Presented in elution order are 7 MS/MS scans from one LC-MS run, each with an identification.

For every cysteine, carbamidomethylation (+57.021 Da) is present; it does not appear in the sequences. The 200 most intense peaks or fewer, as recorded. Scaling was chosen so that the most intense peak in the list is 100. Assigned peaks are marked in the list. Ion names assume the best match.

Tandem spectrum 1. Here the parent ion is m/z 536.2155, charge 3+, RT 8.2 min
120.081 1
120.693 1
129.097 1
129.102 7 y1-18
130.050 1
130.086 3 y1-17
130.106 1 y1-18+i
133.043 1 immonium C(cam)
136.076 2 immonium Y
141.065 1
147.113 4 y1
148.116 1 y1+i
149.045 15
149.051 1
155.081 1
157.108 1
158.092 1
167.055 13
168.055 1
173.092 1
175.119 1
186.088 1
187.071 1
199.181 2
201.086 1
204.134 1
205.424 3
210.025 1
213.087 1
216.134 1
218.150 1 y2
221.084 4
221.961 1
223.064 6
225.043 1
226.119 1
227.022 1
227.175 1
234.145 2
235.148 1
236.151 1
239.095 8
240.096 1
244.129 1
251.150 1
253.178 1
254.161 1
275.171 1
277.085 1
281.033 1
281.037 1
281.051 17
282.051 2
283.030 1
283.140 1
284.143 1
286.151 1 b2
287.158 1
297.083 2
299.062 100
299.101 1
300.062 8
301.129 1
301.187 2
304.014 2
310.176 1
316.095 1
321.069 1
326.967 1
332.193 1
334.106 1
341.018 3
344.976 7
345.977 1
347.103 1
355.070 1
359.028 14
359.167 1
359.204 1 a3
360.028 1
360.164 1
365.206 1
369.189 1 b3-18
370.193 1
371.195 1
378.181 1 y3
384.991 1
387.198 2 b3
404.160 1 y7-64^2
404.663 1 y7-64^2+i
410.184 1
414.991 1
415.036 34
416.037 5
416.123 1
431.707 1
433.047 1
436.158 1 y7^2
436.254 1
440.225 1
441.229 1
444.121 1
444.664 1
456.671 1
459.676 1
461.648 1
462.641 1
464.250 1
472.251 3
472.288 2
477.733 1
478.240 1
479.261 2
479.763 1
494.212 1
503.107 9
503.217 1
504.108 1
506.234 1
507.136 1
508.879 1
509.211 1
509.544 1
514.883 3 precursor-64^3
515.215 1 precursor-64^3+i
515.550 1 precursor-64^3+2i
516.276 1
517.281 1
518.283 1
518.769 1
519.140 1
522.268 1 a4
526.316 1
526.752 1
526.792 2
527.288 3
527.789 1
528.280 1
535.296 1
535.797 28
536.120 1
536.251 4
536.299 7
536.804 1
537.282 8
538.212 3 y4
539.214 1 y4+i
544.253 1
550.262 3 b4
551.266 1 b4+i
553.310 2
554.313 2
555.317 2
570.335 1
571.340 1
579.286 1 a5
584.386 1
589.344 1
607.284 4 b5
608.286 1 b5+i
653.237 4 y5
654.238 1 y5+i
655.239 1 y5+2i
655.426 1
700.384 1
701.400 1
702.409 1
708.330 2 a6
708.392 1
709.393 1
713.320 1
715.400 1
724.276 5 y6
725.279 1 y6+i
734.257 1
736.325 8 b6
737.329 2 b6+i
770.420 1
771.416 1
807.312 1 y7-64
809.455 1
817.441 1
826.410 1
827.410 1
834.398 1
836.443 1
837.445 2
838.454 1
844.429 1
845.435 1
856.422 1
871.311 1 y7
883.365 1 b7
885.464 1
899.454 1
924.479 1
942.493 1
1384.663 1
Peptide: RETYGEM[+15.9949]ADCCAK
Confidence: good, 90%
Intensity explained: 15% | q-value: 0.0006 | Cleavage: one end was not made by the enzyme | Order taken from the database: R1-E2

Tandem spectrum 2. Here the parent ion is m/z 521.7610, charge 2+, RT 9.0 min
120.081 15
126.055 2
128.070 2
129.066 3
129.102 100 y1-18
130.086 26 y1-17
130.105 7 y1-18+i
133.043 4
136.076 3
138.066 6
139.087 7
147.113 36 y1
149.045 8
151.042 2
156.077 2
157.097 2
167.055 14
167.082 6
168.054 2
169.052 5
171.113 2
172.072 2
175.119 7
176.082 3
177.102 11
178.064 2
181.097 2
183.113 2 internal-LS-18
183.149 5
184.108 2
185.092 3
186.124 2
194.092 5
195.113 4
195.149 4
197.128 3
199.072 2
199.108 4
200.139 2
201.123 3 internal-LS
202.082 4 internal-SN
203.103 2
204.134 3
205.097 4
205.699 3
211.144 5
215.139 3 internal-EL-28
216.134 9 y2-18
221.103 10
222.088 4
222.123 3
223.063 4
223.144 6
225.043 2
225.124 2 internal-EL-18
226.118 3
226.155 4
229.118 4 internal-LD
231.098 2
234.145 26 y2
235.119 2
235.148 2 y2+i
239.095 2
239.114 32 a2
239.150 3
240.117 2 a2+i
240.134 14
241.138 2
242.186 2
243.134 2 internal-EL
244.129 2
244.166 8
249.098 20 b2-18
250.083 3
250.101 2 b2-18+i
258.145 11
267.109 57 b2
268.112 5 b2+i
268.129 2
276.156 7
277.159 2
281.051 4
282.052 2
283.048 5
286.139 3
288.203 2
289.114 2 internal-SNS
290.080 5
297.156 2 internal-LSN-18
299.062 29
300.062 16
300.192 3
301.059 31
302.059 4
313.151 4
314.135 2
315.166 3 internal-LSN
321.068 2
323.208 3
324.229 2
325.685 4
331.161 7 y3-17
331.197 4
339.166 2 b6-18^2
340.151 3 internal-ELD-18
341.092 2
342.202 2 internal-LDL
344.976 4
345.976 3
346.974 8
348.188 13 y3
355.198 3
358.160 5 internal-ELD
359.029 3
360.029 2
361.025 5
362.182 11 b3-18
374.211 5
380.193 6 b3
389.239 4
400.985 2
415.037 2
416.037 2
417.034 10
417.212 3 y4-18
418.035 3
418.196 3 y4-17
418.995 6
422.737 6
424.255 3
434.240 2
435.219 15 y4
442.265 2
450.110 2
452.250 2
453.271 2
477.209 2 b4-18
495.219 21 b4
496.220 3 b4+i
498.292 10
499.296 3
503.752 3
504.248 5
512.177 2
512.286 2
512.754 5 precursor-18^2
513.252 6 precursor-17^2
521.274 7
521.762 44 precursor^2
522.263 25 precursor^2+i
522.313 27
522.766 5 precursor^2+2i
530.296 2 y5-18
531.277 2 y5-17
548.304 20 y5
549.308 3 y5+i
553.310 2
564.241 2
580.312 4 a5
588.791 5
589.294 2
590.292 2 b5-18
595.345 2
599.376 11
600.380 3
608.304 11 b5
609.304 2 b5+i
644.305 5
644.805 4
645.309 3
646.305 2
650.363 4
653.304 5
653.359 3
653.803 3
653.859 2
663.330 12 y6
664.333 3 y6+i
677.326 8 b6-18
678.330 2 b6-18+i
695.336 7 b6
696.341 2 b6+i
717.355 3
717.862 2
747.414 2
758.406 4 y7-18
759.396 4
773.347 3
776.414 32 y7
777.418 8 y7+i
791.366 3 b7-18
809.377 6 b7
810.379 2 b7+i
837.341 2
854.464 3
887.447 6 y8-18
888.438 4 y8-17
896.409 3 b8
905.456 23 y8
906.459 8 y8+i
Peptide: HELDLSNSK
Confidence: firm, 99%
Intensity explained: 54% | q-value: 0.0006 | Cleavage: one end was not made by the enzyme | Order taken from the database: none

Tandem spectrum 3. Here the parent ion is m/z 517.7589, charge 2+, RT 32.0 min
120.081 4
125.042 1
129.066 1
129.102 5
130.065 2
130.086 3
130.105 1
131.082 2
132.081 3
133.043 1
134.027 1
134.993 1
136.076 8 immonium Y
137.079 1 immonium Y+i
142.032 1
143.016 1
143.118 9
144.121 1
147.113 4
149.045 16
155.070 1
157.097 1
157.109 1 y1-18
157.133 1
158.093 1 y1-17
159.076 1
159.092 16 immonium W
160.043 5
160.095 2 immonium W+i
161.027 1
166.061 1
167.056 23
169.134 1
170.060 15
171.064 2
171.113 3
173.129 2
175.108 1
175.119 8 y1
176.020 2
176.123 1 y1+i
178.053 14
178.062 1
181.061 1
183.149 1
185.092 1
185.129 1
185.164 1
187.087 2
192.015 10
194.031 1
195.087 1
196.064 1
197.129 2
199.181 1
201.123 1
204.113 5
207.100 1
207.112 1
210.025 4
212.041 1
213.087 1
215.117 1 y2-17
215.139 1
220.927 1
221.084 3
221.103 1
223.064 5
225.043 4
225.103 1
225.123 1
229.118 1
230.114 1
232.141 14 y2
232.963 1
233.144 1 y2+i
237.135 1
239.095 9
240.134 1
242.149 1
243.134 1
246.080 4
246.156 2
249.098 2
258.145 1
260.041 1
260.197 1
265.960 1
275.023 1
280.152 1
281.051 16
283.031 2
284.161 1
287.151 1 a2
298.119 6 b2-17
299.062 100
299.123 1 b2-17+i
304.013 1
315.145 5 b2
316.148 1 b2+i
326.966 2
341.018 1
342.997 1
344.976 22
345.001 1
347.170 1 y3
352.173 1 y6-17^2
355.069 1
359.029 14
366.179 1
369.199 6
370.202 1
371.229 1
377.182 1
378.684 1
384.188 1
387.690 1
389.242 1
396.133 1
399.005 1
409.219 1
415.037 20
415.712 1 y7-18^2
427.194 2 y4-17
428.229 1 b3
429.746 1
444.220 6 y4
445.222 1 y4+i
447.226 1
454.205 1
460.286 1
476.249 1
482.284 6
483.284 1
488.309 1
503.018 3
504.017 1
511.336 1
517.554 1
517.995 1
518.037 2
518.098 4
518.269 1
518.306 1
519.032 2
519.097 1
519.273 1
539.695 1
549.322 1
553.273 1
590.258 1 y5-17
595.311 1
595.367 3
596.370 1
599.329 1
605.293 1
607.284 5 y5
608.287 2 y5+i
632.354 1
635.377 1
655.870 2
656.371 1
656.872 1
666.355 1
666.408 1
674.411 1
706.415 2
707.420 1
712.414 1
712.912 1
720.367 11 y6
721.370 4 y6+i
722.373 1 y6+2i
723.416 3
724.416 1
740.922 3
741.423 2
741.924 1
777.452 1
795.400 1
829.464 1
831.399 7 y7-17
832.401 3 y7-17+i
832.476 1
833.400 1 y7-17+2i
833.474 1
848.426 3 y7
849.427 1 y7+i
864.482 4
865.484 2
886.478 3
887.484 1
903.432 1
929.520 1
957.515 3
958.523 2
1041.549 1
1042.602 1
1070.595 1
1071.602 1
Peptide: WQLYPDGR
Confidence: firm, 99%
Intensity explained: 19% | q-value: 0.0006 | Cleavage: one end was not made by the enzyme | Order taken from the database: none

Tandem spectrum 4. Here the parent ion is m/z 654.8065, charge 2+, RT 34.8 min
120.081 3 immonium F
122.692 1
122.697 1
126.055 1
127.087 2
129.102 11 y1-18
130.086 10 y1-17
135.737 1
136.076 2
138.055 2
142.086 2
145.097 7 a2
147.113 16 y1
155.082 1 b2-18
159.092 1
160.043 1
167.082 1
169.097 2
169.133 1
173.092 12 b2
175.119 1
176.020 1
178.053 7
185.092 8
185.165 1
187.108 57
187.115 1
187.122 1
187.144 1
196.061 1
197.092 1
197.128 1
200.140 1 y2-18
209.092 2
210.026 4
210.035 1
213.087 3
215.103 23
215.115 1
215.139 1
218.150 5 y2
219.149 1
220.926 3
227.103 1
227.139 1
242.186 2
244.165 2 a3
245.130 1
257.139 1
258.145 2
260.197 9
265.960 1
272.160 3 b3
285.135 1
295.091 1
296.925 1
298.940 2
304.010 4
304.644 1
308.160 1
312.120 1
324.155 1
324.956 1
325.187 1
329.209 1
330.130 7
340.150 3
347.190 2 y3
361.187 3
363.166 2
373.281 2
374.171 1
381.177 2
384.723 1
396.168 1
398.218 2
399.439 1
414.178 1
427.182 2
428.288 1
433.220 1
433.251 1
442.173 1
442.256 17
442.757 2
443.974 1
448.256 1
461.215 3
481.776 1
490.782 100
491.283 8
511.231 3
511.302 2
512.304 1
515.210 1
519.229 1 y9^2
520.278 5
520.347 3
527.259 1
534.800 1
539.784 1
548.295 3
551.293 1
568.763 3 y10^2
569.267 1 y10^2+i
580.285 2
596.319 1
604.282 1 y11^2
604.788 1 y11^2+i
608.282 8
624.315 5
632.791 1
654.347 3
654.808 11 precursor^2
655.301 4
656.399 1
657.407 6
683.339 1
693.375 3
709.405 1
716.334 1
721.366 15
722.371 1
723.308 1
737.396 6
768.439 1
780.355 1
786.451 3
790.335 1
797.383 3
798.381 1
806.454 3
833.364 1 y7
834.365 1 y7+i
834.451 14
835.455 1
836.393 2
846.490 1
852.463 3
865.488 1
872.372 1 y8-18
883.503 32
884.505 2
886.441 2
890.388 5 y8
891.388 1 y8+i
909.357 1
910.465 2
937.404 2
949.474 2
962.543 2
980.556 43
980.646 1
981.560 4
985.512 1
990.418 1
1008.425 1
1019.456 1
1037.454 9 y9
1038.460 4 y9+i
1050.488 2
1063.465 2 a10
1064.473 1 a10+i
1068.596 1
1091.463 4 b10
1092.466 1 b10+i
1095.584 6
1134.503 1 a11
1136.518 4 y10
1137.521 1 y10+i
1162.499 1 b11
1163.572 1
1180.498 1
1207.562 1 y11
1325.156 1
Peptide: TAVFGFETSEAK plus a sodium ion in place of a proton (+21.982 Da), site not determined
Confidence: good, 90%

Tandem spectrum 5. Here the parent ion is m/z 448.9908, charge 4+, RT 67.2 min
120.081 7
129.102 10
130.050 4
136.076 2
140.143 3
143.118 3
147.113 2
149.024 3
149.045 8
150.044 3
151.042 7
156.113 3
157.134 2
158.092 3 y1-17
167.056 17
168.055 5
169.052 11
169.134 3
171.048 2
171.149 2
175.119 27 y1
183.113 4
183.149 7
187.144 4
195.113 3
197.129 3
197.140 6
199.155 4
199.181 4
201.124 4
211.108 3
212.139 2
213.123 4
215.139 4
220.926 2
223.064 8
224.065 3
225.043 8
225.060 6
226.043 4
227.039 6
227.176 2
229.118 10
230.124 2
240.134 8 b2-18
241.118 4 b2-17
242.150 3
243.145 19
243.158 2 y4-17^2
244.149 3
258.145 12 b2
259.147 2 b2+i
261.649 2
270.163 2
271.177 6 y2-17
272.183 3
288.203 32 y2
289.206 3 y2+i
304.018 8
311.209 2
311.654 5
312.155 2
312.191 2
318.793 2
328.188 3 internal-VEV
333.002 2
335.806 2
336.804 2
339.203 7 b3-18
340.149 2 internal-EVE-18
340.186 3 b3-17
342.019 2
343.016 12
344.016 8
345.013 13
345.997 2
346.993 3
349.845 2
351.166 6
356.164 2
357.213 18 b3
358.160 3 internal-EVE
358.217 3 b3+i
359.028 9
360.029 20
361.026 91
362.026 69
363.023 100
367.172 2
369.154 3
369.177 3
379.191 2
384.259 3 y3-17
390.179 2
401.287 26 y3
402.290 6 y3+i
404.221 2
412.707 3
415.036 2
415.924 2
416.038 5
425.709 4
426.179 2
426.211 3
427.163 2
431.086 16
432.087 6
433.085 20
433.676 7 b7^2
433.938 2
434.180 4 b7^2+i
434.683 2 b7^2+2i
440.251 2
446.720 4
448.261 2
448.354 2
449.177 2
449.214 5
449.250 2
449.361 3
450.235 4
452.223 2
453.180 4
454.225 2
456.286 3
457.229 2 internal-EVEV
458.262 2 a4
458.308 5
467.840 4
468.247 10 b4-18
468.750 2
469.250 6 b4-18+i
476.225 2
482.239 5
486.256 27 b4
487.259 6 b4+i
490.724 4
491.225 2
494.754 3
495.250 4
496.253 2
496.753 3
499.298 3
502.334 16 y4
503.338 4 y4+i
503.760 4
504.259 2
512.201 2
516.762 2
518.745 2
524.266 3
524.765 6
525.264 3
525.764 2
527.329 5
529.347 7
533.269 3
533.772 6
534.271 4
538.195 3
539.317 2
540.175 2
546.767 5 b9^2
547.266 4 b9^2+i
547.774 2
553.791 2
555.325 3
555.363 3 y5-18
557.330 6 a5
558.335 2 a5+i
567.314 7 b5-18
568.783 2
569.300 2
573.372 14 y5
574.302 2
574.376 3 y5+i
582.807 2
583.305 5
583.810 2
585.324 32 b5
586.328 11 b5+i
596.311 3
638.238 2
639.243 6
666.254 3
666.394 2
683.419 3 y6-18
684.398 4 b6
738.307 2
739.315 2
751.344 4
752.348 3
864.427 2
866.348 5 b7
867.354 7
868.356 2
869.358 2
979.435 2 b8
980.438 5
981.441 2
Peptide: KEVEVVEIIQATIIR with an iron(III) ion in place of three protons (+52.911 Da); the site is not settled
Confidence: good, 90%

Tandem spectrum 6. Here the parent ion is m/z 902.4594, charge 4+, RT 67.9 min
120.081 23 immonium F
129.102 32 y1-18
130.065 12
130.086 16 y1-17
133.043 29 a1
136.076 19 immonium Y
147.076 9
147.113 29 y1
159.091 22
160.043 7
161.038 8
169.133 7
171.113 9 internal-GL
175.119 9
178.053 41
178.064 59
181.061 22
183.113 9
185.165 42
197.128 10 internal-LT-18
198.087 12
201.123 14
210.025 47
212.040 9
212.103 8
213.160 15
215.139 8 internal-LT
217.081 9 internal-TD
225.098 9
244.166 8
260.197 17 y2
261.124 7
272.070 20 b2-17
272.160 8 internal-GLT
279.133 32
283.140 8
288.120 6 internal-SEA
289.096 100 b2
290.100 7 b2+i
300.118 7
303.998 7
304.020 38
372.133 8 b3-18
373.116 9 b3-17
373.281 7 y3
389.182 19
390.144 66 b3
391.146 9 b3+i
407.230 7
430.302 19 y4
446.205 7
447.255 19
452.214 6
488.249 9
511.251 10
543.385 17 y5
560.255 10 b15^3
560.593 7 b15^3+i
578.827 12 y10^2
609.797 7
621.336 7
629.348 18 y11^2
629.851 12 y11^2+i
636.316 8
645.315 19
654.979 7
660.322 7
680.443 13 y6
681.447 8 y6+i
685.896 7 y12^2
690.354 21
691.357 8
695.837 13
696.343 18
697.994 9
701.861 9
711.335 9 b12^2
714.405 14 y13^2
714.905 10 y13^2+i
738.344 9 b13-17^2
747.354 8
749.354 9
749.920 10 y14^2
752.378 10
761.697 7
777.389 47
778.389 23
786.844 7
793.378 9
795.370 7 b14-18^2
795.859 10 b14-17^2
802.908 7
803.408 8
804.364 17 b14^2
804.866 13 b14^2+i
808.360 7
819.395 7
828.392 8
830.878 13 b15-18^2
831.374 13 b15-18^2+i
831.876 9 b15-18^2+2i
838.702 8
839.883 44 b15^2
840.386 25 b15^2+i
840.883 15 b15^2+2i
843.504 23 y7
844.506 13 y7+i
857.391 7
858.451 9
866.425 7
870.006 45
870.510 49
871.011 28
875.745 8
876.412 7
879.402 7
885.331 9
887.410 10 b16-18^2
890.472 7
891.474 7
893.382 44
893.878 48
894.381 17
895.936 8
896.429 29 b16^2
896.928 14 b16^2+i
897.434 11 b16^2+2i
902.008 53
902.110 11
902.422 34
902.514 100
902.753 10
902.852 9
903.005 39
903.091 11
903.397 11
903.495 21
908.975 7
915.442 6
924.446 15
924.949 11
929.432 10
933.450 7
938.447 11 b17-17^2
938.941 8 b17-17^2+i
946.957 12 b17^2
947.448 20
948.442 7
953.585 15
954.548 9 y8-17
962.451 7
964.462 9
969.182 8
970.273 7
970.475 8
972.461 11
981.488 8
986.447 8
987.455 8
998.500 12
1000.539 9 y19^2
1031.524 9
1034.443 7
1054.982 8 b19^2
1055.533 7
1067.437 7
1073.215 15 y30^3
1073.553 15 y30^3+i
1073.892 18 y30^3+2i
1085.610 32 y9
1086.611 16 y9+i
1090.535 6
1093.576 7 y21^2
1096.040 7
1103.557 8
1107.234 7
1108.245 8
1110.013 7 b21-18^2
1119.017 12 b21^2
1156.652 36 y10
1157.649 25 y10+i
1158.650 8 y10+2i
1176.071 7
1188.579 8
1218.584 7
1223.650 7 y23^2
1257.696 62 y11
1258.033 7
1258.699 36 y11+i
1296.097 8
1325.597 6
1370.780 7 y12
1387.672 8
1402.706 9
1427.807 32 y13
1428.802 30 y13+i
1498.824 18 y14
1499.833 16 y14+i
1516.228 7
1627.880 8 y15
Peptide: CQTPTDLHAHFLADALTSEAGLTANQYHLGLLK
Confidence: firm, 99%
Intensity explained: 43% | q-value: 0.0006 | Cleavage: one end was not made by the enzyme | Order taken from the database: C1-Q2, P4-H10, F11-L12, A13-D14, N25-Q26

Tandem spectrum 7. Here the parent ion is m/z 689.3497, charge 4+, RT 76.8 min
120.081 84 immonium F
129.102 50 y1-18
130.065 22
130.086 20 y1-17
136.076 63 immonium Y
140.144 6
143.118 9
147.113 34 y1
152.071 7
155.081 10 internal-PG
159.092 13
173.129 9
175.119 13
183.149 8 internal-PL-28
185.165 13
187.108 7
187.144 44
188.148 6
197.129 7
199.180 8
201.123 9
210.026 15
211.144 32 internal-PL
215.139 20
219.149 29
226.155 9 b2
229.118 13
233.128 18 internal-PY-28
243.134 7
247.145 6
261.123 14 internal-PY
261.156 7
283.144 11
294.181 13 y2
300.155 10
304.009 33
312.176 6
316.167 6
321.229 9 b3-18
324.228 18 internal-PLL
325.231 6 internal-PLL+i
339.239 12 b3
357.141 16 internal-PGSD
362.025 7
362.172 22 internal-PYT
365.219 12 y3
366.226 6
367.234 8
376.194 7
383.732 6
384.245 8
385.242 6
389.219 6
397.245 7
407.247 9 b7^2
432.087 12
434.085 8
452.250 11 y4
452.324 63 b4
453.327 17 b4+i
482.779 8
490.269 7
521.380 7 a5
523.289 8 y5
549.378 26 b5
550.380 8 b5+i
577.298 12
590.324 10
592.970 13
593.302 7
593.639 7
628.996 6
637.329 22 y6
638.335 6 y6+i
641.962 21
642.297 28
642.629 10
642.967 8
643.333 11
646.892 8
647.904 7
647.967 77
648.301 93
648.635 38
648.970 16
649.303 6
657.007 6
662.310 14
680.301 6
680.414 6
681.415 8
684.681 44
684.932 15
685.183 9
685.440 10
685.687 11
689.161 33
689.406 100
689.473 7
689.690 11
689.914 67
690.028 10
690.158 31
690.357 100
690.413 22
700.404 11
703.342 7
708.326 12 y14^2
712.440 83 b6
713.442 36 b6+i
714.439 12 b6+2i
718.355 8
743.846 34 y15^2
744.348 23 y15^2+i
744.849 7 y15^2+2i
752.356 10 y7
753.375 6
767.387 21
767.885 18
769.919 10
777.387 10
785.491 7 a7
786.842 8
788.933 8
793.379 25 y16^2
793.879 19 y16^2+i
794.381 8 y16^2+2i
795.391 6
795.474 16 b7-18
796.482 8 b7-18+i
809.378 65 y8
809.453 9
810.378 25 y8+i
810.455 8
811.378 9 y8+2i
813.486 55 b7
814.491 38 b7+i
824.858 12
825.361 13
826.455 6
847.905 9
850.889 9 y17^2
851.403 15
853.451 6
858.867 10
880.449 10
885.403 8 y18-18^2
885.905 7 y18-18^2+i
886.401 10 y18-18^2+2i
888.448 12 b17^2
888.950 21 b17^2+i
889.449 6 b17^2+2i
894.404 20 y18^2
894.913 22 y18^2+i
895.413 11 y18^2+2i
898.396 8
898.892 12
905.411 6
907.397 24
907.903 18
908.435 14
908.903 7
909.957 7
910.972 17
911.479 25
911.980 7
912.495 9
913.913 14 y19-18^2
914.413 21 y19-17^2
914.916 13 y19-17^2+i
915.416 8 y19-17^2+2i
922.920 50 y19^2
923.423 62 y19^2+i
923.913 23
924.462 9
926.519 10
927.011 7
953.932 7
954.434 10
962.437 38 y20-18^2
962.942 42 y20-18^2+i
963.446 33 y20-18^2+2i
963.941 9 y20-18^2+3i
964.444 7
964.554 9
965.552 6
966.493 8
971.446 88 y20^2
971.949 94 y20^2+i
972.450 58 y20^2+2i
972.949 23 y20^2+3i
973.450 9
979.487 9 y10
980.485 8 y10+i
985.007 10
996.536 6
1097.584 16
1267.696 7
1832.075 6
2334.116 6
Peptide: KPLLPYTPGSDVAGVIEAVGDNASAFK with a calcium ion in place of two protons (+37.947 Da) (unlocalised)
Confidence: good, 90%

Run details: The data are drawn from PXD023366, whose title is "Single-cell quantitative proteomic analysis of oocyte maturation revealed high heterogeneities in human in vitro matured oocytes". Sample organism: Homo sapiens. Sample conditions: material: oocyte (single cell); time: germinal vesicle stage; treatment: none (immature). The protease used was trypsin. Setup: Q Exactive HF, HCD.